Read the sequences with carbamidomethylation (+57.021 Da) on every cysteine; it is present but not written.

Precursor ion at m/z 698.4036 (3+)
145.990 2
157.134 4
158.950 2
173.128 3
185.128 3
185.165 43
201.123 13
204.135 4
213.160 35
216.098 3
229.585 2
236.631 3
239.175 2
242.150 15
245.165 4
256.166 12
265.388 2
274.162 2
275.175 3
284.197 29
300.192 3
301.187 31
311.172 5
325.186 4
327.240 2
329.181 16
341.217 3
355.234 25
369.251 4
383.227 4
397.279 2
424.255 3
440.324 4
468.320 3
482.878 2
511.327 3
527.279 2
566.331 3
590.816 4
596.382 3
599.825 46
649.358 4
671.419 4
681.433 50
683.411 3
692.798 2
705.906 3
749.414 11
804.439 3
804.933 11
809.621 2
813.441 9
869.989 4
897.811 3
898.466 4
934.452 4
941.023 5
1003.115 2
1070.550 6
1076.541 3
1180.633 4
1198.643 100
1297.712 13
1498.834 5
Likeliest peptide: VLAALQSLVPSDLDRLTPGK (confidence 99%)
Elemental formula: C93H161N25O29
Precursor mass error: -0.1 ppm
Share of listed intensity explained: 79%
Cleavages seen: 11 of 19
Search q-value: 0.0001
Source protein: Aminomethyltransferase (gcvT, P54261)
Position in protein: 67-86
Protein's organism: Synechocystis sp.
Peak identities: 157.134 = LA-CO internal | 173.128 = SL-CO internal | 185.128 = LA internal | 185.165 = a2+ | 201.123 = SL internal | 204.135 = y2+ | 213.160 = b2+ | 216.098 = QS internal | 242.150 = LQ internal | 256.166 = LAA internal | 284.197 = b3+ | 300.192 = SLV internal | 301.187 = y3+ | 311.172 = LQS-H2O internal | 327.240 = a4+ | 329.181 = LQS internal | 355.234 = b4+ | 369.251 = LAAL internal | 440.324 = a5+ | 468.320 = b5+ | 590.816 = y11-H2O++ | 596.382 = b6+ | 599.825 = y11++ | 649.358 = y12++ | 671.419 = y6+ | 683.411 = b7+ | 705.906 = y13++ | 749.414 = y14++ | 804.439 = y15-H2O++ | 804.933 = y15-NH3++ | 813.441 = y15++ | 869.989 = y16++ | 941.023 = y18++ | 1180.633 = y11-H2O+ | 1198.643 = y11+ | 1297.712 = y12+

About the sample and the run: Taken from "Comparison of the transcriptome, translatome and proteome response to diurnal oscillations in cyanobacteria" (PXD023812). The sample is from Synechocystis sp. PCC 6803 substr. GT-I. Sample conditions: strain: PCC 6803 substrain GT-I; material: cells; medium: BG-11; setting: turbidostat photobioreactor, artificial day-night light regime, 7% CO2. The digesting enzyme was trypsin. Instrument used: Q Exactive HF. Fragmentation used: HCD.